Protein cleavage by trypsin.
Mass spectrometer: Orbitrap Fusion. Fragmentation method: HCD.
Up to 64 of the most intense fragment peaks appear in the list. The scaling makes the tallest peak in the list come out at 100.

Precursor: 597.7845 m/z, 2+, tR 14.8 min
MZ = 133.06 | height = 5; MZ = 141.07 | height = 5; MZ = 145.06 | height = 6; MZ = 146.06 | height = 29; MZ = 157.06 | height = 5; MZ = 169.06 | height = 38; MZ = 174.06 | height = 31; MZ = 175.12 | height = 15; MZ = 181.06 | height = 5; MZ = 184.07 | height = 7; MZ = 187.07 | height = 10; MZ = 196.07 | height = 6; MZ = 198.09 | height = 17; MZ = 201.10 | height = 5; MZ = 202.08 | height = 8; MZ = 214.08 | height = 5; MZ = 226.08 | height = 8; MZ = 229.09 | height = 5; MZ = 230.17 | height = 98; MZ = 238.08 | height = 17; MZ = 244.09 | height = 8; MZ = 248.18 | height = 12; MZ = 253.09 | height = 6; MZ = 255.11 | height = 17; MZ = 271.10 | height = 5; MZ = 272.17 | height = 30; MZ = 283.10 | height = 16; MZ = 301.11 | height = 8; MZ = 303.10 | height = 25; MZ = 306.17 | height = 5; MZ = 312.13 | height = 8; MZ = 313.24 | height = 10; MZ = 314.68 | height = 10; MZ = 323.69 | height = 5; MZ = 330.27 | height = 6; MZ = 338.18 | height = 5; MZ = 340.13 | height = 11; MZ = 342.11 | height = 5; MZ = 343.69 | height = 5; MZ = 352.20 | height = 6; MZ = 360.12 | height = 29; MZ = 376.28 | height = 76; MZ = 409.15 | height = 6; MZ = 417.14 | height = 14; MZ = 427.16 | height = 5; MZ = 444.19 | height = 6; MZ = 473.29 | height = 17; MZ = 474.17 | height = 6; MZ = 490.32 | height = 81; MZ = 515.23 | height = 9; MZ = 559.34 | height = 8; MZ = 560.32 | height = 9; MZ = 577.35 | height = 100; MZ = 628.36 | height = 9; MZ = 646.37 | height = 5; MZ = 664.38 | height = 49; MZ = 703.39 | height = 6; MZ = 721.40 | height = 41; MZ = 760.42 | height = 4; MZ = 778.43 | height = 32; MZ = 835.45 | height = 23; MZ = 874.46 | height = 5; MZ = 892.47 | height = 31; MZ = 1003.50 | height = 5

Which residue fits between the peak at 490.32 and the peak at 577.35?
A difference of 87.03 is observed; it matches serine (S), residue mass 87.03.

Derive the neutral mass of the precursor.
It is 1193.554 Da, since (m/z − 1.00728) × 2 gives that value.

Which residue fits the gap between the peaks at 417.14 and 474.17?
They sit 57.03 apart, and that matches glycine (G) (residue mass 57.02).

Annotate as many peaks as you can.
577.35 (y3), 230.17 (tag ion), 490.32 (y2), 376.28 (y1), 664.38 (y4), 721.40 (y5), 169.06 (EG-H2O internal), 778.43 (y6), 892.47 (y8), 174.06 (b1), 146.06 (a1), 360.12 (b3), 303.10 (b2), 835.45 (y7), 473.29 (y2-NH3), 417.14 (b4), 187.07 (EG internal), 560.32 (y3-NH3), 244.09 (EGG internal), 559.34 (y3-H2O), 301.11 (EGGG internal), 226.08 (EGG-H2O internal), 202.08 (SN internal), 184.07 (SN-H2O internal), 145.06 (GS internal), 703.39 (y5-H2O), 352.20 (y5-H2O++), 474.17 (b5), 646.37 (y4-H2O), 1003.50 (y9-H2O), 342.11 (b3-H2O), 874.46 (y8-H2O), 229.09 (GGGG internal), 760.42 (y6-H2O)

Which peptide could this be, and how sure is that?
[Acetyl]-MEGGGGSSNK[TMT6plex] (almost certain)

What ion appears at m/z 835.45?
The peak at m/z 835.45 is assigned to y7, which represents the last 7 residues (GGGSSNK), charge 1+.

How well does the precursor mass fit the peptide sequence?
The theoretical value, m/z 597.7847, yields a relative error of -0.4 ppm.

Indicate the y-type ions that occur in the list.
y1, y2, y3, y4, y5, y6, y7 and y8.

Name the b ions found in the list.
b1, b2, b3, b4 and b5.